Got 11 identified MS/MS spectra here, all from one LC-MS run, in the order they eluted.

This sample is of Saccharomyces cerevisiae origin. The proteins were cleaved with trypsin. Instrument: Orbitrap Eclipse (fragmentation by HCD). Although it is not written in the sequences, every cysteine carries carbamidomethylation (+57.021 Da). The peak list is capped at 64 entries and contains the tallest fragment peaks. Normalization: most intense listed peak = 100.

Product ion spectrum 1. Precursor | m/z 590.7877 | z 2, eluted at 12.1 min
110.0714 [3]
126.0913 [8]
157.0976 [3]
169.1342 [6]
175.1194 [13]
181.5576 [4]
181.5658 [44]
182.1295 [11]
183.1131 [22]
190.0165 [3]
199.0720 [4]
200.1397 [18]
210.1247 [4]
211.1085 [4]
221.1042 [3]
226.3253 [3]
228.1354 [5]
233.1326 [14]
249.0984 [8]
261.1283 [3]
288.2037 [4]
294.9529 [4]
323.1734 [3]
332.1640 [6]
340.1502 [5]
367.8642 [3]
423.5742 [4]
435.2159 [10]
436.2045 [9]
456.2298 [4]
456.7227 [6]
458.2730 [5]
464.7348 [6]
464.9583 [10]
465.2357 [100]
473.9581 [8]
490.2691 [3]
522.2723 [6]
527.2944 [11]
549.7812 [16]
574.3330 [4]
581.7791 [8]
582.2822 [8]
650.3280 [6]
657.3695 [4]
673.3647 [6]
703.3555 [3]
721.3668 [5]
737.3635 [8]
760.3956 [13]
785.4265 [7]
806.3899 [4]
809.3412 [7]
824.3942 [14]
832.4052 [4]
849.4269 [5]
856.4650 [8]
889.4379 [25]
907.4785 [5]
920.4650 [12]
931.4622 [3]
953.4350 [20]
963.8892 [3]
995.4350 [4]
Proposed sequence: QVESSQSM[Oxidation]IR (confidence 0.99)
Order not fixed by the main ion series: Q1-V2, S7-M8
Ion assignments: 175.12 is y1, 200.14 is a2, 210.12 is b2-H2O, 211.11 is b2-NH3, 228.14 is b2, 288.20 is y2, 340.15 is b3-NH3, 458.27 is y4-CH4SO, 522.27 is y4, 581.78 is precursor-H2O++, 582.28 is precursor-H2O++ M+1, 650.33 is y5, 673.36 is y6-CH4SO, 737.36 is y6, 760.40 is y7-CH4SO, 806.39 is y7-H2O, 824.39 is y7, 889.44 is y8-CH4SO, 953.44 is y8

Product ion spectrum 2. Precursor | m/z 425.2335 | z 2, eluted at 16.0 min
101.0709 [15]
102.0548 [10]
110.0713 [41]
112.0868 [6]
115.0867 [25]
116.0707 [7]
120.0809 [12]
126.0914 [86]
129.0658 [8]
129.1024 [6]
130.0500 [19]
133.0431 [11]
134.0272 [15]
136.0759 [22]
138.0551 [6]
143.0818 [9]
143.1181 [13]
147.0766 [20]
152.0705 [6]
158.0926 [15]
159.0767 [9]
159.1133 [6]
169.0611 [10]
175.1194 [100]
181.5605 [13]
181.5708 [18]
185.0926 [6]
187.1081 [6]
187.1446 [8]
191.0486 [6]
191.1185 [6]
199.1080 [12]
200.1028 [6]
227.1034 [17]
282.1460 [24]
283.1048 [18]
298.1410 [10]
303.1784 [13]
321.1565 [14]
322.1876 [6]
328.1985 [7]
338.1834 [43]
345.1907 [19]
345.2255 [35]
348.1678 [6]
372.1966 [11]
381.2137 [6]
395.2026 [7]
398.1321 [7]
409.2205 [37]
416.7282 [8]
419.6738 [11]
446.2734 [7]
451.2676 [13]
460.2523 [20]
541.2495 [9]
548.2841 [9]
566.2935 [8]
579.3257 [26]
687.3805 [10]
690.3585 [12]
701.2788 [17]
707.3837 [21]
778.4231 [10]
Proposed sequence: AAQK[Acetyl]SFR (confidence 0.99)
Order not fixed by the main ion series: none
Ion assignments: 101.07 is imm(Q), 112.09 is imm(R-NH3), 115.09 is a2, 120.08 is imm(F), 126.09 is imm(K(ac)-NH3), 143.08 is b2, 143.12 is imm(K(ac)), 158.09 is y1-NH3, 175.12 is y1, 322.19 is y2, 345.19 is y5-H2O++, 409.22 is y3, 579.33 is y4, 690.36 is y5-NH3, 707.38 is y5, 778.42 is y6

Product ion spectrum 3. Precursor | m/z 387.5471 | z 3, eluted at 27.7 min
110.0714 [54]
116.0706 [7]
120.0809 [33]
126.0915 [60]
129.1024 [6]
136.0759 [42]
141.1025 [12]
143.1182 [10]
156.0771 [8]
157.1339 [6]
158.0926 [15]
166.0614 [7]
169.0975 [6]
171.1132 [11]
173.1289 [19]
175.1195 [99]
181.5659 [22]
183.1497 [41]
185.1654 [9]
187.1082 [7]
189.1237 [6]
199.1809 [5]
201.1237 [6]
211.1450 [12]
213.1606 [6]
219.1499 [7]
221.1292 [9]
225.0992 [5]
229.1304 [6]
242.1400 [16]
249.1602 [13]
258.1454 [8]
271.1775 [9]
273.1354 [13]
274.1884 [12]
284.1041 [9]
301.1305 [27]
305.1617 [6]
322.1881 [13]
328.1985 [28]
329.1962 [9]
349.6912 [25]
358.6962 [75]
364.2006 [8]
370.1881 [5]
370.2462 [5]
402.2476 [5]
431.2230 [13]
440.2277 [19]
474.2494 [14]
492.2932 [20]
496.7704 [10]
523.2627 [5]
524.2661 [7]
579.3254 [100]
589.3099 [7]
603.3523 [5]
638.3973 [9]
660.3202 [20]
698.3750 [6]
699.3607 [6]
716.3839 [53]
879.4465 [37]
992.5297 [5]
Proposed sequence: APIYHSK[Acetyl]FR (confidence 0.99)
Order not fixed by the main ion series: A1-P2
Ion assignments: 110.07 is imm(H), 120.08 is imm(F), 126.09 is imm(K(ac)-NH3), 136.08 is imm(Y), 141.10 is a2, 143.12 is imm(K(ac)), 158.09 is y1-NH3, 169.10 is b2, 175.12 is y1, 183.15 is int(PI-CO), 211.15 is int(PI), 225.10 is int(HS), 258.15 is int(SK[Acetyl]), 273.14 is int(YH-CO), 301.13 is int(YH), 305.16 is y2-NH3, 322.19 is y2, 349.69 is y5-H2O++, 358.70 is y5++, 431.22 is y6-H2O++, 440.23 is y6++, 492.29 is y3, 496.77 is y7++, 579.33 is y4, 698.38 is y5-H2O, 699.36 is y5-NH3, 716.38 is y5, 879.45 is y6, 992.53 is y7

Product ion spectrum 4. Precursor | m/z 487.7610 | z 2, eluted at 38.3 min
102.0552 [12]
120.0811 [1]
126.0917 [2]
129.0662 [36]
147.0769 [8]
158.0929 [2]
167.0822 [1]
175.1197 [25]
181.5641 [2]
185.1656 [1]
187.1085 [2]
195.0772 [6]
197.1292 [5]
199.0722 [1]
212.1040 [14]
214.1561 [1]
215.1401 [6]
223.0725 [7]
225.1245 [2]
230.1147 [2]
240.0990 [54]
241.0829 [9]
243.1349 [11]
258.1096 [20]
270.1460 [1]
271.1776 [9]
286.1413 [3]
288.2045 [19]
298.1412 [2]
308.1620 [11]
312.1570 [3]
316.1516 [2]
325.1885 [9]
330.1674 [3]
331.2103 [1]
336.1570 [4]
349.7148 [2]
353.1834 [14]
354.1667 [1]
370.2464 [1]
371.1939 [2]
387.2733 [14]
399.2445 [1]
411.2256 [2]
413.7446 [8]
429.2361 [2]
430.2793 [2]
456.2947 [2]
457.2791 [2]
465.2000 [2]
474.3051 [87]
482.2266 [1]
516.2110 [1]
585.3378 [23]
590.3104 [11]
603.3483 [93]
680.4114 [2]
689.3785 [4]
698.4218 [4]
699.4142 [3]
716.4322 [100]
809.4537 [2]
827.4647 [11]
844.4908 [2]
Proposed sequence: GDLVCVVGR (confidence 0.90)
Order not fixed by the main ion series: G1-L3, V7-G8
Ion assignments: 158.09 is y1-NH3, 175.12 is y1, 286.14 is b3, 331.21 is y3, 430.28 is y4, 590.31 is y5, 689.38 is y6

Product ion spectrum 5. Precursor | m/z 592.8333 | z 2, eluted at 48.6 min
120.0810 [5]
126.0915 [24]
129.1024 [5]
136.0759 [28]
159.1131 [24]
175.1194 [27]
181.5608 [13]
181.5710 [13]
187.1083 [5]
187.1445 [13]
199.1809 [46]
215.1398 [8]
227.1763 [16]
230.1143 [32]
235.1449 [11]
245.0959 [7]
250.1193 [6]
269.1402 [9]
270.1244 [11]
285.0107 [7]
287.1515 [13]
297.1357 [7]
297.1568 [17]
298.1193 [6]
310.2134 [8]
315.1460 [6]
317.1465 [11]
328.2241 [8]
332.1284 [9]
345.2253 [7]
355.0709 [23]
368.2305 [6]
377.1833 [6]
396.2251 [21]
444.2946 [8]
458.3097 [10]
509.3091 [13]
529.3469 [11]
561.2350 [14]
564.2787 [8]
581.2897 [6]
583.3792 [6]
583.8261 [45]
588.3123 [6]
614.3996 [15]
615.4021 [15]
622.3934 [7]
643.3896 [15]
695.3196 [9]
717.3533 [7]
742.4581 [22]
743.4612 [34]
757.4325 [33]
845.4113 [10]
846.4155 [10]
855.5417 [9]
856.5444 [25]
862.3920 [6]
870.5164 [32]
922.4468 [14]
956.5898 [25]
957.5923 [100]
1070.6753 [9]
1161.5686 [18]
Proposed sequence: QWLNNALK[Acetyl]R (confidence 0.99)
Order not fixed by the main ion series: Q1-W2
Ion assignments: 126.09 is imm(K(ac)-NH3), 175.12 is y1, 287.15 is a2, 297.14 is b2-H2O, 298.12 is b2-NH3, 315.15 is b2, 345.23 is y2, 458.31 is y3, 529.35 is y4, 583.83 is precursor-H2O++, 643.39 is y5, 757.43 is y6, 870.52 is y7

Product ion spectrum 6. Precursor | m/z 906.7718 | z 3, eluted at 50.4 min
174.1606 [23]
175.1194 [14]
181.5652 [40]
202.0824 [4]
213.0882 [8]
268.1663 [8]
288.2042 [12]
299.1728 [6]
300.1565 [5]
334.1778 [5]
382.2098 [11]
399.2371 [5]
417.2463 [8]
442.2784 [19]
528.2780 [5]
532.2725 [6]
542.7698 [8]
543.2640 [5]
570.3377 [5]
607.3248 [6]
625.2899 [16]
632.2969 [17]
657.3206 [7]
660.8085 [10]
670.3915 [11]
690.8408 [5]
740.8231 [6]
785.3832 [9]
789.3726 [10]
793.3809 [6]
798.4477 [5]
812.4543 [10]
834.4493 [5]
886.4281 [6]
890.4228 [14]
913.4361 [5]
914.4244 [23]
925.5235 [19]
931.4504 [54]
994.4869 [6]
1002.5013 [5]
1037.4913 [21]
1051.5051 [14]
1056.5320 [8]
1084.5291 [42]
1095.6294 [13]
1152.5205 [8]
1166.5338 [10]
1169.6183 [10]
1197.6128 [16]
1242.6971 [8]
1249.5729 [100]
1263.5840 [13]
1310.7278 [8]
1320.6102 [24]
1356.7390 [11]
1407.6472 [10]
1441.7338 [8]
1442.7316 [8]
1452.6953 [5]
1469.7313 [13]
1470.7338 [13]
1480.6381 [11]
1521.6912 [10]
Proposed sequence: RIEEEQEK[Acetyl]INSAPDFTQEDELR (confidence 0.99)
Order not fixed by the main ion series: R1-E3, Q17-E18
Ion assignments: 175.12 is y1, 202.08 is int(NS), 213.09 is int(PD), 288.20 is y2, 300.16 is int(EK[Acetyl]), 382.21 is b3-NH3, 399.24 is b3, 417.25 is y3, 528.28 is b4, 532.27 is y4, 542.77 is b8++, 625.29 is y10++, 657.32 is b5, 660.81 is y11++, 690.84 is b11-H2O++, 785.38 is b6, 789.37 is y6, 886.43 is a7, 890.42 is y7, 914.42 is b7, 1037.49 is y8, 1056.53 is a8, 1084.53 is b8, 1152.52 is y9, 1169.62 is a9, 1197.61 is b9, 1249.57 is y10, 1263.58 is b21-H2O++, 1320.61 is y11, 1407.65 is y12, 1441.73 is a12, 1442.73 is a12 M+1, 1452.70 is b12-NH3, 1469.73 is b12, 1470.73 is b12 M+1, 1521.69 is y13

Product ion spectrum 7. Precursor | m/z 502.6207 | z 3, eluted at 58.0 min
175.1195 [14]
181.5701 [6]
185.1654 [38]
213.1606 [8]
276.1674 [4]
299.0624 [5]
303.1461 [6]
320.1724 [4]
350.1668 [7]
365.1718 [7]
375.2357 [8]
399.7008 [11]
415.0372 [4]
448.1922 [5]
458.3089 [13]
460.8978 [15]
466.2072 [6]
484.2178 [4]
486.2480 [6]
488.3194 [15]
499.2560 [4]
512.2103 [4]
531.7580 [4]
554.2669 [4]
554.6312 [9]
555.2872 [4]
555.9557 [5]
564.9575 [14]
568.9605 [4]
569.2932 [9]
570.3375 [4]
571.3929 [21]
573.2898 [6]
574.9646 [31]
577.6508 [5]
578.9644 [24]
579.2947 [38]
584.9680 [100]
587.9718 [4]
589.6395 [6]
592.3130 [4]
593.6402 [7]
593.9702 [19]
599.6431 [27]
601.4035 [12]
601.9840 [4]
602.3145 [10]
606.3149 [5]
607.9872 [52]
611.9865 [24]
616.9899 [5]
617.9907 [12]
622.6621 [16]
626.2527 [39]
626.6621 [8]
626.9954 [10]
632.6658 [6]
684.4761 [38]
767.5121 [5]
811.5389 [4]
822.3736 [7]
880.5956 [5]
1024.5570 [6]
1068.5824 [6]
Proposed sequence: [Acetyl]-ASSSHNPVILLK[Acetyl]R (confidence 0.99)
Order not fixed by the main ion series: A1-H5, P7-V8, L11-K12
Ion assignments: 175.12 is y1, 458.31 is y3, 484.22 is a5, 512.21 is b5, 571.39 is y4, 626.25 is b6, 684.48 is y5, 822.37 is b8, 880.60 is y7

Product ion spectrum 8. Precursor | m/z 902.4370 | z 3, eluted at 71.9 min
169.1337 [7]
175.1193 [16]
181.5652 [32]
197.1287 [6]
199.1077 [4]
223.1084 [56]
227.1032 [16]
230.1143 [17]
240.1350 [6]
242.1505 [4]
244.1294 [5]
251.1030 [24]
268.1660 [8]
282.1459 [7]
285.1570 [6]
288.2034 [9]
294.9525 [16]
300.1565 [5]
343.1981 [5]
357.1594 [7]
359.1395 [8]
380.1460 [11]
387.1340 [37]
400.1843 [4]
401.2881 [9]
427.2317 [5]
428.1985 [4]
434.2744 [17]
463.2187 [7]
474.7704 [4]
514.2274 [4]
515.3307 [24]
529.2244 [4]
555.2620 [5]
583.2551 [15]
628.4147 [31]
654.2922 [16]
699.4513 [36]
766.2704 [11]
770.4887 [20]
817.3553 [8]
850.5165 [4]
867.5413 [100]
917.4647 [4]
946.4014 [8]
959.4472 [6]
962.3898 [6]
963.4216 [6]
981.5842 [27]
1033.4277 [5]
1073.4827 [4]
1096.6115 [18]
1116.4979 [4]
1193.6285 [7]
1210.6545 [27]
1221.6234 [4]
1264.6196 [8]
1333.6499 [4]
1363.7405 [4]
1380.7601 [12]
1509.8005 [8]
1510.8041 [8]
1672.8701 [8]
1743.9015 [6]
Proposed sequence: SYEPECPVAYEK[Acetyl]NDNPAALNLLR (confidence 0.99)
Order not fixed by the main ion series: S1-Y2, P4-C6, P7-V8
Ion assignments: 169.13 is int(PV-CO), 175.12 is y1, 197.13 is int(PV), 199.11 is int(EP-CO), 223.11 is a2, 227.10 is int(EP), 240.14 is int(PAA), 251.10 is b2, 268.17 is int(PVA), 282.15 is int(EK[Acetyl]-H2O), 285.16 is int(K[Acetyl]N), 288.20 is y2, 300.16 is int(EK[Acetyl]), 357.16 is int(CPV), 380.15 is b3, 387.13 is int(PEC), 400.18 is int(K[Acetyl]ND), 401.29 is y3, 428.20 is int(CPVA), 434.27 is y8++, 463.22 is int(YEK[Acetyl]), 514.23 is int(K[Acetyl]NDN), 515.33 is y4, 529.22 is int(EK[Acetyl]ND), 583.26 is int(PECPV), 628.41 is y5, 654.29 is int(PECPVA), 699.45 is y6, 766.27 is b6, 770.49 is y7, 850.52 is y8-NH3, 867.54 is y8, 962.39 is b8, 981.58 is y9, 1033.43 is b9, 1096.61 is y10, 1193.63 is y11-NH3, 1210.65 is y11, 1363.74 is y12-NH3, 1380.76 is y12, 1509.80 is y13, 1510.80 is y13 M+1, 1672.87 is y14, 1743.90 is y15

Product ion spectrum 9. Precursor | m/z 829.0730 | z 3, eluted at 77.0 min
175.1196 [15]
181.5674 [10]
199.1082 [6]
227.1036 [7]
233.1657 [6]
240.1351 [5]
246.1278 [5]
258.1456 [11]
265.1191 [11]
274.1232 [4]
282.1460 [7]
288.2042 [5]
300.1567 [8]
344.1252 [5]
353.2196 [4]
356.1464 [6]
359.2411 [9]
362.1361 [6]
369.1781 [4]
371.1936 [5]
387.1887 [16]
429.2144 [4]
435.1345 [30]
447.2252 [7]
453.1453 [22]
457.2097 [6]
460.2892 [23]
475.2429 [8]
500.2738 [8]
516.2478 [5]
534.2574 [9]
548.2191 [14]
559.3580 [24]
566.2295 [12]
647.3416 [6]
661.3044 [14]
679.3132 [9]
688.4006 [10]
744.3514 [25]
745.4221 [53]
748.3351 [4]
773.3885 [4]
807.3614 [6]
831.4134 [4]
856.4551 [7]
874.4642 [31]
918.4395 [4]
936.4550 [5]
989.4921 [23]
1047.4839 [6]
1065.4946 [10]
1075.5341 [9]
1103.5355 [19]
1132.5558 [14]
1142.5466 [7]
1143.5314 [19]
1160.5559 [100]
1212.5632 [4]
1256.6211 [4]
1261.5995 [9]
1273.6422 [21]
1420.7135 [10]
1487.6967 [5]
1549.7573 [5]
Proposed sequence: EYCILSK[Acetyl]EFIGNDEGEVTAIR (confidence 0.99)
Order not fixed by the main ion series: E1-C3, S6-K7
Ion assignments: 175.12 is y1, 240.14 is int(SK[Acetyl]-H2O), 246.13 is int(CI-CO), 258.15 is int(SK[Acetyl]), 265.12 is a2, 274.12 is int(CI), 282.15 is int(K[Acetyl]E-H2O), 288.20 is y2, 300.16 is int(K[Acetyl]E), 359.24 is y3, 369.18 is int(SK[Acetyl]E-H2O), 387.19 is int(SK[Acetyl]E), 429.21 is int(K[Acetyl]EF-H2O), 435.13 is b3-H2O, 447.23 is int(K[Acetyl]EF), 453.15 is b3, 460.29 is y4, 500.27 is int(LSK[Acetyl]E), 534.26 is int(SK[Acetyl]EF), 548.22 is b4-H2O, 559.36 is y5, 566.23 is b4, 661.30 is b5-H2O, 679.31 is b5, 688.40 is y6, 745.42 is y7, 748.34 is b6-H2O, 856.46 is y8-H2O, 874.46 is y8, 918.44 is b7-H2O, 936.46 is b7, 989.49 is y9, 1047.48 is b8-H2O, 1065.49 is b8, 1103.54 is y10, 1142.55 is y11-H2O, 1143.53 is y11-NH3, 1160.56 is y11, 1212.56 is b9, 1256.62 is y12-NH3, 1273.64 is y12, 1420.71 is y13, 1549.76 is y14

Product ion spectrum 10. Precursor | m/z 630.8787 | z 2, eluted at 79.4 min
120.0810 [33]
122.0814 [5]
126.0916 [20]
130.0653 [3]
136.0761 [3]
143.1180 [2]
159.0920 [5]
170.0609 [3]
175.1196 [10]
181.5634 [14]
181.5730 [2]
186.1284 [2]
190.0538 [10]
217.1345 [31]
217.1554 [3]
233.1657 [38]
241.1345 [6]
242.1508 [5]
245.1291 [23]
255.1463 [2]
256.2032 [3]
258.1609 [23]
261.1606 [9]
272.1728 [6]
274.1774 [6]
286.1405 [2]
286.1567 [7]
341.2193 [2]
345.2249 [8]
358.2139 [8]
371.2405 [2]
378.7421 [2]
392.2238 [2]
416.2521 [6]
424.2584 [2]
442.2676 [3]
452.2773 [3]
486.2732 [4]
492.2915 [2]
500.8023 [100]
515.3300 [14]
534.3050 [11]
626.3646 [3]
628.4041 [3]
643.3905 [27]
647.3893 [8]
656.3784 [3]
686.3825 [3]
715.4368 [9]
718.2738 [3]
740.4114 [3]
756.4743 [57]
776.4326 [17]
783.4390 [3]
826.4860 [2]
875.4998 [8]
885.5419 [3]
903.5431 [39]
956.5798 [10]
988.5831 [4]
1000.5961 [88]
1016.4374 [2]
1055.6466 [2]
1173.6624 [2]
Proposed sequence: FLPFLQK[Acetyl]GLR (confidence 0.99)
Order not fixed by the main ion series: F1-L2, G8-L9
Ion assignments: 120.08 is imm(F), 126.09 is imm(K(ac)-NH3), 143.12 is imm(K(ac)), 175.12 is y1, 217.13 is int(PF-CO), 233.17 is a2, 242.15 is int(LQ), 245.13 is int(PF), 261.16 is b2, 341.22 is int(K[Acetyl]GL), 345.22 is y3, 358.21 is b3, 378.74 is y6++, 452.28 is y7++, 486.27 is int(PFLQ), 492.29 is y8-NH3++, 500.80 is y8++, 515.33 is y4, 626.36 is y5-NH3, 643.39 is y5, 656.38 is int(PFLQK[Acetyl]), 756.47 is y6, 903.54 is y7, 1000.60 is y8

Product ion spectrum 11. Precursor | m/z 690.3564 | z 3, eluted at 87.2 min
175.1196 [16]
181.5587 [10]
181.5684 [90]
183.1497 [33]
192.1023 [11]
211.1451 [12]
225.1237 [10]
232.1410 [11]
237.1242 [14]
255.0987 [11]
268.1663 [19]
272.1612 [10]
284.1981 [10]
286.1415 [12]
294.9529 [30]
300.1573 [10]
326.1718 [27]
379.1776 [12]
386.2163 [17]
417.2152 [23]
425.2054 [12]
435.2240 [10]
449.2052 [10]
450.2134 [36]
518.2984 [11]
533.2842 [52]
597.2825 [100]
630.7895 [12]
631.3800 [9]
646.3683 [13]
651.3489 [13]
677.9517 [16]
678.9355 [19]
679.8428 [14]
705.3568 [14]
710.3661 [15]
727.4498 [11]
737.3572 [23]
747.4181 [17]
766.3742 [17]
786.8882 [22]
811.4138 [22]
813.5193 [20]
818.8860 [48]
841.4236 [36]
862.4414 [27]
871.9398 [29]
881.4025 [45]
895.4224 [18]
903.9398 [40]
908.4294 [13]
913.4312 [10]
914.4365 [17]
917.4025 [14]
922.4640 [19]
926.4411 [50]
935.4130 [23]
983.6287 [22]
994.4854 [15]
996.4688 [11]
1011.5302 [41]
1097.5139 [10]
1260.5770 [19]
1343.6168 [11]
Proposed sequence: LK[Acetyl]SFLLSDEIDDSFIER (confidence 0.90)
Order not fixed by the main ion series: L1-K2, S3-F4, L6-E9, S13-E16
Ion assignments: 175.12 is y1, 284.20 is b2, 518.30 is b4, 631.38 is b5, 651.35 is y5, 766.37 is y6, 881.40 is y7, 994.49 is y8